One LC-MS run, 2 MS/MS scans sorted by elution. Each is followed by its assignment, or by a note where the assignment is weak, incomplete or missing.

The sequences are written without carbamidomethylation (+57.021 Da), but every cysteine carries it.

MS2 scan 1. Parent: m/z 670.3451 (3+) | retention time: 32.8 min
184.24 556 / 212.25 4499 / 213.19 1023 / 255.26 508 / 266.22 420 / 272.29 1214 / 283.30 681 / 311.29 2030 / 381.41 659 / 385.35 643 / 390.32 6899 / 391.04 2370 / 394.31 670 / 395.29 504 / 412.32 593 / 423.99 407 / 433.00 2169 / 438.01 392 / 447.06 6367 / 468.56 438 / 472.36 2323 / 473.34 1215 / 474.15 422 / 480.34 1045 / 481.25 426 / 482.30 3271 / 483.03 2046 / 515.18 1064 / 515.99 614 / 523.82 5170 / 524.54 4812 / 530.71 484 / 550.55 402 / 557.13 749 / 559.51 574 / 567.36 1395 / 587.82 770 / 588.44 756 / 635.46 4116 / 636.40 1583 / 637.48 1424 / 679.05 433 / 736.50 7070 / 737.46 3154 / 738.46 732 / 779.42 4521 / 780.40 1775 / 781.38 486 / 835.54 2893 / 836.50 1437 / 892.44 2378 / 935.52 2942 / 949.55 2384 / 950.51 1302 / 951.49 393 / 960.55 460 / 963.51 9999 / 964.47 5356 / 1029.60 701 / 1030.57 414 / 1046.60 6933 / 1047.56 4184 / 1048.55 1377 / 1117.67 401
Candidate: ARHDSPDLAPNVTYSLPR
Certainty: tentative, 60%
Observed mass: 2008.013 Da
Assigned peaks: b8 = 892.44

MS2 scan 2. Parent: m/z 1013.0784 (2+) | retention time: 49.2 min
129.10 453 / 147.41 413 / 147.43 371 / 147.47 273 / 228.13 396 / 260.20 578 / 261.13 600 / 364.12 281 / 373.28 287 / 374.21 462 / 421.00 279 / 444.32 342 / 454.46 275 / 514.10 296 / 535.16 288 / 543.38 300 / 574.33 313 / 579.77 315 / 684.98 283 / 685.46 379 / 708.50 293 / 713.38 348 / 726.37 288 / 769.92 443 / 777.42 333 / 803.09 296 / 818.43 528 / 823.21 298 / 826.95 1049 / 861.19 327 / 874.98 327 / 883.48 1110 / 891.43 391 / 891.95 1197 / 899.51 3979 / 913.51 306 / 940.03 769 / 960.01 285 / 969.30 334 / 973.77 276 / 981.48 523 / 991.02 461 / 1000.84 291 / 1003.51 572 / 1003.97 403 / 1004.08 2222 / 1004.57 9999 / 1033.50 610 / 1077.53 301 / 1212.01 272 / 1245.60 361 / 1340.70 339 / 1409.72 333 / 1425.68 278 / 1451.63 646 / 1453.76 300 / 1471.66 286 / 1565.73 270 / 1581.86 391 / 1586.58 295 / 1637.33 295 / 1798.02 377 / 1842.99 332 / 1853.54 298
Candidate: QVPGFLQLGREDQIALLK
Certainty: good, 90%
Formula: C92H153N25O26; Intensity explained: 58%; Observed mass: 2024.142 Da
Assigned peaks: y2 = 260.20, y3 = 373.28, y4 = 444.32, y6 = 685.46, y16 = 1798.02, y16(2+) = 899.51, b2 = 228.13, b12 = 1340.70, b14 = 1581.86, b15(2+) = 826.95, b16(2+) = 883.48, b17(2+) = 940.03, y1-18 = 129.10, b13-17(2+) = 726.37, b15-17(2+) = 818.43, b16-17(2+) = 874.98, prec-18(2+) = 1004.08, prec-17(2+) = 1004.57

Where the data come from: Recorded for this sample: run type: standard. Fragmentation was carried out by HCD. Material: synthetic peptides.